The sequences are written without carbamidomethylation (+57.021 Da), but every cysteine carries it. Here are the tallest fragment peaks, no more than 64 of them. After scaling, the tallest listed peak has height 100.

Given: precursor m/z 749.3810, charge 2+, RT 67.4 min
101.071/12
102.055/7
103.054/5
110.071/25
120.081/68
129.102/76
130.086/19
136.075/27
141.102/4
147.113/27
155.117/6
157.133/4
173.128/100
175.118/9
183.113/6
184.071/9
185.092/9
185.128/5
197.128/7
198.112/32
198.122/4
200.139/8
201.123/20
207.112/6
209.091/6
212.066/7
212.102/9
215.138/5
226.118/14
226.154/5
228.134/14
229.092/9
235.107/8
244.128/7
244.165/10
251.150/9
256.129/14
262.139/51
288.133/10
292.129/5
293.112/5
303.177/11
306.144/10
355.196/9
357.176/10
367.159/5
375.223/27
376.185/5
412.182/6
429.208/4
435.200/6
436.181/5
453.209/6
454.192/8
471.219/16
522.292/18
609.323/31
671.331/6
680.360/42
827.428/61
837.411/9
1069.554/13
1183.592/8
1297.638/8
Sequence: SLNNK(+114.03)FASFIDK (confidence 90%)
PTMs: glutarylation on K5
Molecular formula: C68H104N16O22
Backbone bonds with an ion: 10 of 11
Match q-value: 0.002
Source protein: Keratin, type II cytoskeletal 8 (Krt8, P11679)
Protein positions: 103-114
Organism: Mus musculus
Order not fixed by the main ion series: S1-L2
Peak identities:
120.081: immonium F
129.102: y_1-H2O
130.086: y_1-NH3
147.113: y_1
173.128: a_2
183.113: b_2-H2O
200.139: int LN-CO
201.123: b_2
207.112: int SF-CO
228.134: int LN
229.092: int NN
235.107: int SF
244.128: y_2-H2O
262.139: y_2
288.133: int FAS-H2O
306.144: int FAS
357.176: int NK(+114.03)
375.223: y_3
376.185: int FID
412.182: b_4-NH3
429.208: b_4
453.209: int FASF
471.219: int NNK(+114.03)
522.292: y_4
609.323: y_5
671.331: b_5
680.360: y_6
827.428: y_7
1069.554: y_8
1183.592: y_9
1297.638: y_10

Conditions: Organism: Mus musculus. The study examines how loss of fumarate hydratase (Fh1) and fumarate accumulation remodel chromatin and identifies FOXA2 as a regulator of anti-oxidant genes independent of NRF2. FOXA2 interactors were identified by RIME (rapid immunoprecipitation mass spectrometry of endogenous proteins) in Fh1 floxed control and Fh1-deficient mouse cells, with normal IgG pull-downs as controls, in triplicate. Experimental condition: strain: Fh1-/- clone 1 cell line; material: cells; genotype: Fh1 knockout; time: 48 hours culture; extract: RIME immunoprecipitation, on-bead tryptic digest. The protease used was trypsin. The measurements used Q Exactive HF as the mass spectrometer and HCD for fragmentation.